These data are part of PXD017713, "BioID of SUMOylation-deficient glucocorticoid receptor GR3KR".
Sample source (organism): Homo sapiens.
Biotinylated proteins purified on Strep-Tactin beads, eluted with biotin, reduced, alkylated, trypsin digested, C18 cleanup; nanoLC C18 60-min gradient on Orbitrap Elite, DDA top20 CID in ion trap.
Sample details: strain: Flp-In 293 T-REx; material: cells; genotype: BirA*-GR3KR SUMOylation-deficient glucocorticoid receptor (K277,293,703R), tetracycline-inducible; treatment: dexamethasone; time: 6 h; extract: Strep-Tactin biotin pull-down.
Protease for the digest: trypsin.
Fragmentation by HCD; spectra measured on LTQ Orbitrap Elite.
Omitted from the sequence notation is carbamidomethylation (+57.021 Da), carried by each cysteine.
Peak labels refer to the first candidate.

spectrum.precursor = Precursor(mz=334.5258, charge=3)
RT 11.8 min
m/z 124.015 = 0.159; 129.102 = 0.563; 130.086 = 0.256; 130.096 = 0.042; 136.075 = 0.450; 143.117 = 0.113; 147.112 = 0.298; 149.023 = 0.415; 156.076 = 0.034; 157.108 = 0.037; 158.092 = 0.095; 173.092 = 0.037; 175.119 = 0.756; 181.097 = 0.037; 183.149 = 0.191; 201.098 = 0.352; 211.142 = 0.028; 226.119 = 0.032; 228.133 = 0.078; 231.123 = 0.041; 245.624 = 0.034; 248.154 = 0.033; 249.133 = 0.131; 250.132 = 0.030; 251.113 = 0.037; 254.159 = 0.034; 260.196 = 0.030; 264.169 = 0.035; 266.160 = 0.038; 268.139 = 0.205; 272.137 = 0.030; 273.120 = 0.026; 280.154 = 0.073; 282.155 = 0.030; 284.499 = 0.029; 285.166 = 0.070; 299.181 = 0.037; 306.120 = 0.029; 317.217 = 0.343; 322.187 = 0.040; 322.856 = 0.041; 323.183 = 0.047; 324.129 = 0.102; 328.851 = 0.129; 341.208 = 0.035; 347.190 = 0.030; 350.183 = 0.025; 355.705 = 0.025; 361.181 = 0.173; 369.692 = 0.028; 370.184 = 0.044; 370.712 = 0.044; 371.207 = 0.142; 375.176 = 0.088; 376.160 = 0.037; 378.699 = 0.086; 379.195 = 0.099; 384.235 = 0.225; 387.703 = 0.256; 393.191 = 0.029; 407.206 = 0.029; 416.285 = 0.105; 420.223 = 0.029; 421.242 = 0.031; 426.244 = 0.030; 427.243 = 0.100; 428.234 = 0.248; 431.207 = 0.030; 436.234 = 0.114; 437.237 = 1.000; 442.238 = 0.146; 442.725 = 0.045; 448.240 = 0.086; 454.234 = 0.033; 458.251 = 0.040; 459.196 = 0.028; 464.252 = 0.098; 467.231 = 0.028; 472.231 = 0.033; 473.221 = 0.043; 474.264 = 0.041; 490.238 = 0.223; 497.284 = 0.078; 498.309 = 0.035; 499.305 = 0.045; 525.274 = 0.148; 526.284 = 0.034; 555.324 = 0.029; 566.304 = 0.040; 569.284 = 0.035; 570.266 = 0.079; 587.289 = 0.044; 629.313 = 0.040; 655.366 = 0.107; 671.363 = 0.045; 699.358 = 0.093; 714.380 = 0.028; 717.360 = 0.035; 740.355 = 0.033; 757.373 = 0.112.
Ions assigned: 129.102 is y1-H2O; 130.086 is y1-NH3; 147.112 is y1; 317.217 is y3; 328.851 is p-NH3³⁺; 369.692 is b7-H2O²⁺; 370.184 is b7-NH3²⁺; 378.699 is b7²⁺; 428.234 is b8²⁺; 437.237 is y8²⁺; 442.238 is b4
Assignment: KEPSDKAVK - medium, 80%; something else - very low, 20%